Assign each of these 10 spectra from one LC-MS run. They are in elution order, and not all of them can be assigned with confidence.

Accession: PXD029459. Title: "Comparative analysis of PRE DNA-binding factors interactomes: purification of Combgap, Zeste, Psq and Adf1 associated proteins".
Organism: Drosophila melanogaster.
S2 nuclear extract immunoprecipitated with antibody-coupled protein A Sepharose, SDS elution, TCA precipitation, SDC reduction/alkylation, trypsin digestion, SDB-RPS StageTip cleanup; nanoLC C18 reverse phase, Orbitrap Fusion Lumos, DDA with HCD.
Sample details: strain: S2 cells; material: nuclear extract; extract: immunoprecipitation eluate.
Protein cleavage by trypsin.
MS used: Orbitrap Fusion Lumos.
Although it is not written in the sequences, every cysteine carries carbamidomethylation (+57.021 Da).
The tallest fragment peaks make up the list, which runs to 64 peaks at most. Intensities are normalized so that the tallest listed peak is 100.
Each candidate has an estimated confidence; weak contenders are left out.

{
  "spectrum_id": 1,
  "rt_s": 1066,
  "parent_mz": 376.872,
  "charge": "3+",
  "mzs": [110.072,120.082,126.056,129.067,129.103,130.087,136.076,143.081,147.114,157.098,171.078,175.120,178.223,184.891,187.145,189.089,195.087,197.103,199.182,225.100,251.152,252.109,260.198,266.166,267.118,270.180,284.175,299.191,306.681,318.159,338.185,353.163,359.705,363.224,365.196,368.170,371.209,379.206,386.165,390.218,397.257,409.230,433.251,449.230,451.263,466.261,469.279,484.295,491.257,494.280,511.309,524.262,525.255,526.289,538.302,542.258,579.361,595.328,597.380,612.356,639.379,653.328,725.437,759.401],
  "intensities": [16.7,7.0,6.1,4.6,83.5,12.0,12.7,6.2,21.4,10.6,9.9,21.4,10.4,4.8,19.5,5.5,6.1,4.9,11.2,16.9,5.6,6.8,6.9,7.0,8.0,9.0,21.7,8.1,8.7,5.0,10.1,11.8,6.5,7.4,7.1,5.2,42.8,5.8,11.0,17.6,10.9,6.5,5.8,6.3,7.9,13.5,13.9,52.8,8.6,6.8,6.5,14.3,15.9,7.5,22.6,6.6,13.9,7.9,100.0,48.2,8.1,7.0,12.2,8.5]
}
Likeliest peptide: QSSTLTNHLK (0.95)
Calculated mass: 1127.5935 Da | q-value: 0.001 | Organism: Drosophila melanogaster | Measured neutral mass: 1127.594 Da | Residues the ladder does not order: Q1-T4
Assigned peaks: 110.072 = imm(H); 129.103 = y1-H2O; 130.087 = y1-NH3; 147.114 = y1; 260.198 = y2; 306.681 = y5^2; 363.224 = y6^2; 386.165 = b4-H2O; 397.257 = y3; 494.280 = y4-NH3; 511.309 = y4; 595.328 = y5-NH3; 612.356 = y5; 725.437 = y6

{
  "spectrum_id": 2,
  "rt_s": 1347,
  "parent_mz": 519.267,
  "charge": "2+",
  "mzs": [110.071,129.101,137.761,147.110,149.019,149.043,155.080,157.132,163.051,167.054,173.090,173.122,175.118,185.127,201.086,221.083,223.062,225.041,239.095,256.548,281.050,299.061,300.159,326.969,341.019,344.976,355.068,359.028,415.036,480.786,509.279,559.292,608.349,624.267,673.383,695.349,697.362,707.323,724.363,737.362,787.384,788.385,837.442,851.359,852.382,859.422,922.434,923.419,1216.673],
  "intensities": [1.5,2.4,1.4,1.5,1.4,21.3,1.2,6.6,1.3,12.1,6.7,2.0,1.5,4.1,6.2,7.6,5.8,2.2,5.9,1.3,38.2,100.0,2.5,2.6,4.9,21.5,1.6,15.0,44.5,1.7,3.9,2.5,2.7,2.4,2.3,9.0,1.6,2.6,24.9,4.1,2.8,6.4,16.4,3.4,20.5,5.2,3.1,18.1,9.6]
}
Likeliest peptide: AEISQFQSK (0.55)
Measured neutral mass: 1036.519 Da
Assigned peaks: 129.101 = y1-H2O; 147.110 = y1; 173.090 = a2; 201.086 = b2; 509.279 = y4; 707.323 = y6-NH3; 724.363 = y6; 837.442 = y7

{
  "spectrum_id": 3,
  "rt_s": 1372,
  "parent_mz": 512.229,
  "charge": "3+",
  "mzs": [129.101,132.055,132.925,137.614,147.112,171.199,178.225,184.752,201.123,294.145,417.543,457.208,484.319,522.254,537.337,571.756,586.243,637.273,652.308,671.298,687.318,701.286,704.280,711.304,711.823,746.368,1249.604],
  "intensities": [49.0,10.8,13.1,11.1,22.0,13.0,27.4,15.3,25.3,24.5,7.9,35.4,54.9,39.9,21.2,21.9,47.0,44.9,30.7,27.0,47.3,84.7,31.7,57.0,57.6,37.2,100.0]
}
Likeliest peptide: LDKSENFDEYM[Oxidation]K (0.99)
Calculated mass: 1533.6657 Da | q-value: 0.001 | Organism: Drosophila melanogaster | Measured neutral mass: 1533.665 Da | Residues the ladder does not order: D2-N6
Assigned peaks: 129.101 = y1-H2O; 147.112 = y1; 201.123 = a2; 294.145 = y2; 457.208 = y3; 522.254 = y4-CH4SO; 586.243 = y4; 687.318 = b6; 701.286 = y5; 711.304 = y11^2

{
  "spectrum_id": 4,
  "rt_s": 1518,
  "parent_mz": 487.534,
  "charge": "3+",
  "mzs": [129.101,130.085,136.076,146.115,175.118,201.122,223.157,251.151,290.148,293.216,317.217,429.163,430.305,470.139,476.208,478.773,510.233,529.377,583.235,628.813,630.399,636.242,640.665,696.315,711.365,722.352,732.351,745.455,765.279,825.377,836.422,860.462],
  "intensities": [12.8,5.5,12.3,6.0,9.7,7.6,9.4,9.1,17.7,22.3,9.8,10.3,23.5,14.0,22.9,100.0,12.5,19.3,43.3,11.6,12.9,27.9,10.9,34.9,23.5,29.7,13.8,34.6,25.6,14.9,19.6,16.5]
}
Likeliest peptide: unidentified
Measured neutral mass: 1459.580 Da

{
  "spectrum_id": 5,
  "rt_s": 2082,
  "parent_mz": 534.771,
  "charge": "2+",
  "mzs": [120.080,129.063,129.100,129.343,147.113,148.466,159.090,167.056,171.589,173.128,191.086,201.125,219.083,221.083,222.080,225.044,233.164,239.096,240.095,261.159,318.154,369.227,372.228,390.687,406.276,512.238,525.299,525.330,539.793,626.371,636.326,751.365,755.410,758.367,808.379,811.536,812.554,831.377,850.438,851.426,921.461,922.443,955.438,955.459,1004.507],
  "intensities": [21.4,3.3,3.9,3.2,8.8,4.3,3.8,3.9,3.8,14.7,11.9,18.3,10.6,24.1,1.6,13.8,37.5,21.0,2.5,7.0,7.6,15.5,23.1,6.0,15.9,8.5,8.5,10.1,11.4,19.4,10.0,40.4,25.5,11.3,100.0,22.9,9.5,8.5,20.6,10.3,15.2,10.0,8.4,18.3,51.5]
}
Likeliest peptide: LFGTDYPQK (0.60)
Measured neutral mass: 1067.527 Da
Assigned peaks: 120.080 = imm(F); 147.113 = y1; 233.164 = a2; 261.159 = b2; 372.228 = y3; 751.365 = y6; 808.379 = y7; 922.443 = b8; 955.459 = y8

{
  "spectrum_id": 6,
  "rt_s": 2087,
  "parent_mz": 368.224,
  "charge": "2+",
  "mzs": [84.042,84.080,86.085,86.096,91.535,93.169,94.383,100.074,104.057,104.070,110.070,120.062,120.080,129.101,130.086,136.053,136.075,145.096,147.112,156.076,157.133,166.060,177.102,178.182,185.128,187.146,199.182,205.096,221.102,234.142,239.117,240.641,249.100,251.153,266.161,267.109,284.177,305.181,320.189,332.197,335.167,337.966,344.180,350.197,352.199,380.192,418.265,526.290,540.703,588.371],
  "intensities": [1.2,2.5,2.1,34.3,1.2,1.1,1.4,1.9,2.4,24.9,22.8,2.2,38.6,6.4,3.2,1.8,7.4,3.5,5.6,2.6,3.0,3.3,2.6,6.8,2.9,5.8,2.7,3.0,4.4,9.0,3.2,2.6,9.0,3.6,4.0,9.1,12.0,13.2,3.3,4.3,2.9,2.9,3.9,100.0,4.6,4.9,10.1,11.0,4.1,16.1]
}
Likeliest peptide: FGLIASK (0.95)
Calculated mass: 734.4327 Da | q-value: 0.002 | Organism: Drosophila melanogaster | Measured neutral mass: 734.433 Da | Residues the ladder does not order: none
Assigned peaks: 84.080 = imm(K-NH3); 86.096 = imm(L/I); 120.080 = imm(F); 129.101 = y1-H2O; 130.086 = y1-NH3; 147.112 = y1; 177.102 = a2; 205.096 = b2; 234.142 = y2; 305.181 = y3; 418.265 = y4; 588.371 = y6

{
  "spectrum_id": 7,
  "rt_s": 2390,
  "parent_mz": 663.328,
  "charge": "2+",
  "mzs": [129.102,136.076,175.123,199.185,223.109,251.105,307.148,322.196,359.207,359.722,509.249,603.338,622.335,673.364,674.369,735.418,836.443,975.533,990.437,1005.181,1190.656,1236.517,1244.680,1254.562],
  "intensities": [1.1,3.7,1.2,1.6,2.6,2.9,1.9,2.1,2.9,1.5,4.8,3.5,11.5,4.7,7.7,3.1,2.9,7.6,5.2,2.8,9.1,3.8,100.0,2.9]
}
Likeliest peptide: unknown
Measured neutral mass: 1324.641 Da

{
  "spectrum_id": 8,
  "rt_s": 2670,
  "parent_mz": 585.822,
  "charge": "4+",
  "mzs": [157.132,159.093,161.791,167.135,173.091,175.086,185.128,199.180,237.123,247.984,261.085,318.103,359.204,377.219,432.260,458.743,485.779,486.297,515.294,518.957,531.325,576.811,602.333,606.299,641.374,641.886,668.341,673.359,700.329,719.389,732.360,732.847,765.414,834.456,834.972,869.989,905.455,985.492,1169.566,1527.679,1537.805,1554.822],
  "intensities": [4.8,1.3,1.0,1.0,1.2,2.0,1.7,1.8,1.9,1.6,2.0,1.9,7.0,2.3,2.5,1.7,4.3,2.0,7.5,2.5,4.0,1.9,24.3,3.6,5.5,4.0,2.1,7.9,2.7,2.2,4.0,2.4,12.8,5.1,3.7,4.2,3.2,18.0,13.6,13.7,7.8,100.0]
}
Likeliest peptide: unknown
Measured neutral mass: 2339.259 Da

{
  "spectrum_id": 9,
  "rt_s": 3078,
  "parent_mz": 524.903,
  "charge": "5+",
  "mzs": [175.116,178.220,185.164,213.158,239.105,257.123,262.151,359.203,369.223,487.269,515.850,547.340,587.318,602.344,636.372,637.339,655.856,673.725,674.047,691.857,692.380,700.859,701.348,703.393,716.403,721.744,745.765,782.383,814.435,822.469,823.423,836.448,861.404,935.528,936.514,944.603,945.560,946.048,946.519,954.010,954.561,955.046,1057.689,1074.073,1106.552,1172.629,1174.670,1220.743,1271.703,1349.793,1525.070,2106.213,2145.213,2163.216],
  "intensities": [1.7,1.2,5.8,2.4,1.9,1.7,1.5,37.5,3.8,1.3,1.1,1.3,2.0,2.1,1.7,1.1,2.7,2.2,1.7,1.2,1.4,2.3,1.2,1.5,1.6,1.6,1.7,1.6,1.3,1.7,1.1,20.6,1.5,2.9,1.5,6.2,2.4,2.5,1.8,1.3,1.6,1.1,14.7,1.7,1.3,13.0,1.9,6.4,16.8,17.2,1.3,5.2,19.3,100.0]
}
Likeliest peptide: none found
Measured neutral mass: 2619.479 Da

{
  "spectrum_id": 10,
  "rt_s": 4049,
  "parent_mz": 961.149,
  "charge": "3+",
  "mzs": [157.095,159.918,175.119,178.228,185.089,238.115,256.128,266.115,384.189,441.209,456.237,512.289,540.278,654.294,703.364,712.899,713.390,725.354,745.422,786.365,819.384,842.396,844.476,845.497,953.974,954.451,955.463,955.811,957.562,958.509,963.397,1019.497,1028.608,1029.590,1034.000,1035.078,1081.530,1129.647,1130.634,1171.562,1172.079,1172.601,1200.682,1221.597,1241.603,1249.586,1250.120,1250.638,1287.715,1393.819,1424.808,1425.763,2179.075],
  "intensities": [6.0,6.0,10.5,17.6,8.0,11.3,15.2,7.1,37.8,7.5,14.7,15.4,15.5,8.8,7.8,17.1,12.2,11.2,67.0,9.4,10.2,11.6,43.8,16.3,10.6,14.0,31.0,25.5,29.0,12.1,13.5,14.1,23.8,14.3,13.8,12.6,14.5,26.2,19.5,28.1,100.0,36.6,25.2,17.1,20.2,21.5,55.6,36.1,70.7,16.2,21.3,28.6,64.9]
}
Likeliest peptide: not identified
Measured neutral mass: 2880.425 Da